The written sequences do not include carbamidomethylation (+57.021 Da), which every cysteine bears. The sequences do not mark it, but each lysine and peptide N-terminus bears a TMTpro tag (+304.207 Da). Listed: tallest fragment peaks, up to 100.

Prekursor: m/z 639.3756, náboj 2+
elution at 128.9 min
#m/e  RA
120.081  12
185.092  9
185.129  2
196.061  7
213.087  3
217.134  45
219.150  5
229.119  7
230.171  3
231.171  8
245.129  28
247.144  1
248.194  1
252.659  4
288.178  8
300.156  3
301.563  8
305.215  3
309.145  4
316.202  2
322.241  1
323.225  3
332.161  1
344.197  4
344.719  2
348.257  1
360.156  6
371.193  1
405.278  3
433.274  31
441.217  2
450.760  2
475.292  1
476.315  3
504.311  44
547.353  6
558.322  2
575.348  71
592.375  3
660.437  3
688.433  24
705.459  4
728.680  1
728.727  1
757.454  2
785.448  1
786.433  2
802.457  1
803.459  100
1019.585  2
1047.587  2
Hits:
1. QAALDPFVL (99%)
Explained intensity: 88%
Protein match: Receptor-type tyrosine-protein phosphatase zeta (Ptprz1, B9EKR1)
Taxon: Mus musculus
Assignments:
231.17,y2
475.29,y4
433.27,b1
504.31,b2
575.35,b3
688.43,b4
803.46,b5
1047.59,b7
558.32,b3-NH3
785.45,b5-H2O
786.43,b5-NH3
405.28,a1
476.32,a2
547.35,a3
660.44,a4
1019.59,a7
185.09,internal DP-CO
185.13,internal AL
213.09,internal DP
217.13,internal PF-CO
219.15,internal FV-CO
229.12,internal LD
245.13,internal PF
247.14,internal FV
300.16,internal ALD
344.20,internal PFV
360.16,internal DPF
371.19,internal AALD
120.08,imm F
305.22,cleaved tag

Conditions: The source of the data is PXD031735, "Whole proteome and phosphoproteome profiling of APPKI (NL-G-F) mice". Material from Mus musculus was analysed. Digestion was done with trypsin. Peptides were fragmented with HCD and the spectra were recorded on Q Exactive HF.